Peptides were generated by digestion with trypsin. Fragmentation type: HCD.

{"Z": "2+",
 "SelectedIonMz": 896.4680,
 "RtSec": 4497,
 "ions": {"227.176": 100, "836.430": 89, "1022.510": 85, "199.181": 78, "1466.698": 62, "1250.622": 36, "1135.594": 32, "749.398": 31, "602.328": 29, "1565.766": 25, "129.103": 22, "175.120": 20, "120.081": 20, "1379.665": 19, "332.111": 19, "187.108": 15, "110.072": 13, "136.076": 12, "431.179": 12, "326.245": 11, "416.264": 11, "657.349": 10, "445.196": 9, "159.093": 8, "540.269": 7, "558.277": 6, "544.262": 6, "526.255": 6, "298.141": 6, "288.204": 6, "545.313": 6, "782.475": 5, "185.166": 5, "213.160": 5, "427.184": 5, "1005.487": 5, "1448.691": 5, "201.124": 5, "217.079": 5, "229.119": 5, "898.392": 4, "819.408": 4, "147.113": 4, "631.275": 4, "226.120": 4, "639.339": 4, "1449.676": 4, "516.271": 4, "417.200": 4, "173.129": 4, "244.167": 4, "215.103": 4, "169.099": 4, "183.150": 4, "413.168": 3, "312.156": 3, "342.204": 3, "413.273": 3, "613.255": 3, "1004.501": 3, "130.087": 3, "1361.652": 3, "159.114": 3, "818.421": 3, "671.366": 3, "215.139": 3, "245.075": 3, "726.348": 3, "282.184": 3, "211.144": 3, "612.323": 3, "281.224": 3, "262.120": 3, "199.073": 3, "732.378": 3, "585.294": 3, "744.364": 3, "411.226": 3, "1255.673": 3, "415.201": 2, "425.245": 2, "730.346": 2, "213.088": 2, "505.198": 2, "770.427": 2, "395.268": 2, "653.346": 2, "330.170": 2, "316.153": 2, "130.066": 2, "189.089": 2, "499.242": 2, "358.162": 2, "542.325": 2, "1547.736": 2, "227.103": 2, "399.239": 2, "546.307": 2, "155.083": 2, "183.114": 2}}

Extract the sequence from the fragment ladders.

The neutral mass calculated from the precursor m/z 896.4680 and charge 2+ is 1790.921 Da.

y ladder, read from the C-terminal end, beginning with water plus a proton (19.018):
y1 175.120: +156.102 = R
y2 288.204: +113.084 = L/I
y3 416.264: +128.060 = Q
y? 602.328: +186.064 = perhaps W, or A + D, or E + G (order unknown)
y? 749.398: +147.070 = F
y? 836.430: +87.032 = S
y? 1022.510: +186.080 = W
y? 1135.594: +113.084 = L/I
y? 1250.622: +115.028 = D
y? 1379.665: +129.043 = E
y? 1466.698: +87.033 = S
y? 1565.766: +99.068 = V
The last y ion falls 226.16 short of MH+, which corresponds to possibly L/I + L/I

Stepping through the b ions from the N-terminus, beginning from a proton (1.007):
b2 227.176: +226.169 = possibly L/I + L/I
b3 326.245: +99.069 = V
b4 413.273: +87.028 = S
b5 542.325: +129.052 = E
b6 657.349: +115.024 = D
b7 770.427: +113.078 = L/I

Partial sequence: <226.169>VSEDLWSF<186.064>QLR. Mass does not tell L from I, so L stands for either.

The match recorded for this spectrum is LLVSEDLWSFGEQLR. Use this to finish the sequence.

226.169 = LL (calculated 226.168)
186.064 = GE (calculated 186.064)
Calculated mass 1790.920 Da; observed 1790.921 Da.

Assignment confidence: confident
Explained peaks:
175.120 y1
288.204 y2
416.264 y3
602.328 y5
749.398 y6
836.430 y7
1022.510 y8
1135.594 y9
1250.622 y10
1379.665 y11
1466.698 y12
1565.766 y13
227.176 b2
326.245 b3
413.273 b4
542.325 b5
657.349 b6
770.427 b7
399.239 y3-NH3
732.378 y6-NH3
818.421 y7-H2O
819.408 y7-NH3
1004.501 y8-H2O
1005.487 y8-NH3
1361.652 y11-H2O
1448.691 y12-H2O
1449.676 y12-NH3
395.268 b4-H2O
639.339 b6-H2O
199.181 a2
159.114 int VS-CO
169.099 int VS-H2O
185.166 int LV-CO
187.108 int VS
201.124 int DL-CO
213.160 int LV
229.119 int DL
298.141 int VSE-H2O
316.153 int VSE
332.111 int SED
358.162 int EDL
415.201 int DLW
431.179 int VSED
445.196 int SEDL
120.081 imm. F
159.093 imm. W